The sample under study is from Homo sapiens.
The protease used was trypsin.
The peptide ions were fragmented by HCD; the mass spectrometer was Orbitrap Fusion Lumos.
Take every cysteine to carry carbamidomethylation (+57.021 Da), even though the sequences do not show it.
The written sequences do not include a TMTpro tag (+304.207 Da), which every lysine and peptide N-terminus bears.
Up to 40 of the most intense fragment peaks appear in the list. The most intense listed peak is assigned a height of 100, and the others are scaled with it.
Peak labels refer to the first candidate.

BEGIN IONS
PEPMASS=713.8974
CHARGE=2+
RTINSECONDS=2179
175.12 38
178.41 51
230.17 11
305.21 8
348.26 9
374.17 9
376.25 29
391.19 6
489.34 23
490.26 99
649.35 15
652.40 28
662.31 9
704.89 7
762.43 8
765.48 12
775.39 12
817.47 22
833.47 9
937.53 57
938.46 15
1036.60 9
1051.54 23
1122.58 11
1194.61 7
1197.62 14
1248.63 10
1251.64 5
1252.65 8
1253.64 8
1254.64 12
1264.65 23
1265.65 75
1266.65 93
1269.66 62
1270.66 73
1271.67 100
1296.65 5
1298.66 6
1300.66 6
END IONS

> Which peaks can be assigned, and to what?
175.12 y1
305.21 cleaved tag
348.26 a1
374.17 y3-NH3
376.25 b1
391.19 y3
489.34 b2
490.26 y4
652.40 b3
662.31 y6
704.89 p-H2O²⁺
765.48 b4
775.39 y7
937.53 b6
938.46 y8
1036.60 b7
1051.54 y9

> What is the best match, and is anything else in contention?
- ALYLGDVSER: high

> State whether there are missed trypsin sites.
No site was missed.